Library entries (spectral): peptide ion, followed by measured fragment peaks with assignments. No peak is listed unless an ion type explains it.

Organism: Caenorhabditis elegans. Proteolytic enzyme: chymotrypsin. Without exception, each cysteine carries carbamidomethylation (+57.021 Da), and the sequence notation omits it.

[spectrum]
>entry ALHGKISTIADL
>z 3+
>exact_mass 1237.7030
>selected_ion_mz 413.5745
# mz  int  Ion
132.102  1.000  y(1)
157.134  0.524  a(2)
171.077  0.070  int ST-18
183.113  0.134  int IS-18
185.129  0.215  b(2)
187.072  0.070  int AD
187.144  0.326  int TI-28
189.087  0.071  int ST
195.088  0.135  int HG
201.123  0.323  int IS
215.140  0.066  int TI
229.118  0.086  y(2)-18
247.129  0.319  y(2)
251.150  0.078  int LH
299.207  0.061  int GKI
300.155  0.078  y(3)-18
304.177  0.283  b(3)-18
322.187  0.571  b(3)
379.209  0.169  b(4)
404.737  0.111  b(8)(2+)
436.267  0.110  int LHGK
507.303  0.215  b(5)
592.392  0.081  a(6)
602.377  0.222  b(6)-18
620.387  0.258  b(6)
689.407  0.083  b(7)-18
707.419  0.112  b(7)
780.473  0.228  a(8)
790.456  0.287  b(8)-18
808.466  0.161  b(8)
Confidence in the match: firm, 99%

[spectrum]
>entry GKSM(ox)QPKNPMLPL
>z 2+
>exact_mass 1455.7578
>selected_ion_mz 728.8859
# mz  int  Ion
186.124  0.061  b(2)
211.144  0.028  y(2)-18
229.155  1.000  y(2)
340.199  0.025  int PKN
342.185  0.029  int PML
342.239  0.055  y(3)
343.144  0.037  int NPM
363.134  0.025  int SM(ox)Q
456.229  0.024  int NPML
492.751  0.043  b(9)(2+)
531.224  0.030  b(5)-17
548.251  0.078  b(5)
558.271  0.037  b(10)(2+)
681.377  0.148  int PKNPML
709.401  0.024  b(7)-64
773.401  0.042  b(7)
823.442  0.047  b(8)-64
869.432  0.039  b(8)-18
887.441  0.082  b(8)
1051.538  0.057  b(10)-64
1115.536  0.056  b(10)
1164.620  0.202  b(11)-64
1200.622  0.051  a(11)
1228.620  0.188  b(11)
Confidence in the match: firm, 99%

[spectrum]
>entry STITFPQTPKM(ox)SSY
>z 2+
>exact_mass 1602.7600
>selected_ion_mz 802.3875
# mz  int  Ion
136.076  0.168  imm Y
161.092  0.188  a(2)
171.077  0.149  b(2)-18
182.081  0.143  y(1)
187.144  0.202  int TI-28
189.087  0.506  b(2)
197.129  0.339  int TI-18
215.139  0.286  int TI
221.129  0.203  int TF-28
226.119  0.275  int PQ
226.155  0.476  int PK
231.113  0.083  int TF-18
235.075  0.089  int M(ox)S
249.124  0.196  int TF
269.113  0.120  y(2)
284.161  0.678  b(3)-18
302.171  0.119  b(3)
309.192  0.191  int TPK-18
327.167  0.475  int PQT
327.204  0.189  int TPK
373.190  0.088  int FPQ
385.209  0.785  b(4)-18
403.220  0.422  b(4)
460.221  0.089  int PKM(ox)S
474.238  0.094  int TFPQ
503.183  0.124  y(4)
532.277  0.093  b(5)-18
631.279  0.146  y(5)
664.331  0.792  y(6)-64
728.330  1.000  y(6)
765.381  0.283  y(7)-64
829.379  0.240  y(7)
990.490  0.692  y(9)-64
1036.476  0.140  y(9)-18
1054.488  0.962  y(9)
1137.554  0.106  y(10)-64
1201.555  0.120  y(10)
Confidence in the match: firm, 99%

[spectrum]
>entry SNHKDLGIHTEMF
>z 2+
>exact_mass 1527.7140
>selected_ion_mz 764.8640
# mz  int  Ion
166.086  0.291  y(1)
221.104  0.227  int HT-18
231.098  0.612  int TE
239.114  0.497  int HT
266.162  0.427  int HK
297.127  0.542  y(2)
308.172  0.170  int GIH
321.131  0.929  b(3)-18
339.142  0.868  b(3)
368.157  0.254  int HTE
450.210  0.190  b(4)-17
467.237  0.211  b(4)
499.199  0.197  int HTEM
564.255  0.183  b(5)-18
565.238  0.201  b(5)-17
582.266  0.423  b(5)
646.267  0.523  y(5)-18
664.277  0.599  y(5)
695.349  0.201  b(6)
735.344  0.176  b(7)-17
752.371  0.345  b(7)
837.458  0.242  a(8)
848.430  0.286  b(8)-17
865.455  0.560  b(8)
929.457  0.156  y(8)-18
974.518  0.686  a(9)
1002.514  1.000  b(9)
1044.486  0.203  y(9)-18
1062.492  0.255  y(9)
1085.551  0.478  b(10)-18
1103.562  0.494  b(10)
1172.579  0.208  y(10)-18
1190.588  0.367  y(10)
1214.595  0.596  b(11)-18
1232.605  0.569  b(11)
1327.646  0.158  y(11)
Confidence in the match: firm, 99%

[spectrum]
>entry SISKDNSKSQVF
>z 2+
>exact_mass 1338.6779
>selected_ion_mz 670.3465
# mz  int  Ion
120.081  0.032  imm F
166.086  0.114  y(1)
173.129  1.000  a(2)
183.113  0.030  b(2)-18
198.124  0.068  int SK-18
200.140  0.029  int QV-28
201.124  0.249  b(2)
216.098  0.153  int SQ
216.134  0.276  int SK
228.135  0.024  int QV
265.155  0.090  y(2)
270.145  0.025  b(3)-18
288.156  0.039  b(3)
315.167  0.049  int SQV
317.110  0.027  int DNS
445.205  0.053  int SKDN
513.267  0.034  b(5)-18
531.279  0.073  b(5)
608.341  0.034  y(5)
645.322  0.054  b(6)
695.376  0.037  y(6)
714.343  0.042  b(7)-18
809.416  0.033  y(7)
860.449  0.064  b(8)
924.444  0.079  y(8)
929.472  0.087  b(9)-18
1052.536  0.036  y(9)
1057.529  0.032  b(10)-18
1075.541  0.095  b(10)
1122.548  0.049  y(10)-17
1139.572  0.188  y(10)
Confidence in the match: firm, 99%